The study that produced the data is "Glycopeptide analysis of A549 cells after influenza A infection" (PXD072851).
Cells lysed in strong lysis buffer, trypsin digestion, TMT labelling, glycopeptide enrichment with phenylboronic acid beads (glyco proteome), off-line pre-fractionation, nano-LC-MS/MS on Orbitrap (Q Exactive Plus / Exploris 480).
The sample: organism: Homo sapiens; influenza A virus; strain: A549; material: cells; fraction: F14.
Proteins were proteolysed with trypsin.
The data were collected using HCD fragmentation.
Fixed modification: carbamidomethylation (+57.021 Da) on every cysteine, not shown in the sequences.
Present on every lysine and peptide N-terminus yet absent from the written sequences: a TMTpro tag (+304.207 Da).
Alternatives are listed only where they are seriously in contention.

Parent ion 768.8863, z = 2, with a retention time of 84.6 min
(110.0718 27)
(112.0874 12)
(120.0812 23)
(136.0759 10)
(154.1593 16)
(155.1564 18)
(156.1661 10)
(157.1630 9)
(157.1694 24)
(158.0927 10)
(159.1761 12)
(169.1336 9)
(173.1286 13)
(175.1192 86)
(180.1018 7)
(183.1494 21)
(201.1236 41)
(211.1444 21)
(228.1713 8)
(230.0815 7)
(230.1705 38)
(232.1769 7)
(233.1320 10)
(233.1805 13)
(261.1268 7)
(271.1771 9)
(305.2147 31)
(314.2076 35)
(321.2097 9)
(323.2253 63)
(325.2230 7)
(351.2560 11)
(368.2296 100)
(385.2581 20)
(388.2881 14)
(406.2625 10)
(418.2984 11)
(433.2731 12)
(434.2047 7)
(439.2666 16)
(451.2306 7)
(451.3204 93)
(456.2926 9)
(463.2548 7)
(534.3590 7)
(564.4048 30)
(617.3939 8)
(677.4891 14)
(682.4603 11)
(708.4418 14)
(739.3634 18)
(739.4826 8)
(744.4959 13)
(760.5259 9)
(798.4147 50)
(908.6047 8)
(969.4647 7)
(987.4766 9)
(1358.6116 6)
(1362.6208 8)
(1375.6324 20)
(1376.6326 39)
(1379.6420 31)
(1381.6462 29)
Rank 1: TMSDFTVFER
Estimated probability: 99%
PTMs: only the fixed ones; Mass error: -2.2 ppm; Bonds covered: 5 of 9; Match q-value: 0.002; From protein: GATOR2 complex protein MIOS (MIOS, Q9NXC5); Position in protein: 346-355; Taxon: Homo sapiens; Precursor neutral mass: 1535.758 Da; Residues whose order the peaks leave open: M2-D4, F5-T6, F8-E9
Annotated peaks:
- 112.09: Imm-R-NH3
- 120.08: Imm-F
- 158.09: y1-NH3
- 175.12: y1
- 305.21: intact tag
- 406.26: b1
- 434.20: y3-NH3
- 451.23: y3
- 739.36: b4
- 798.41: y6
- 969.46: b6-H2O
- 987.48: b6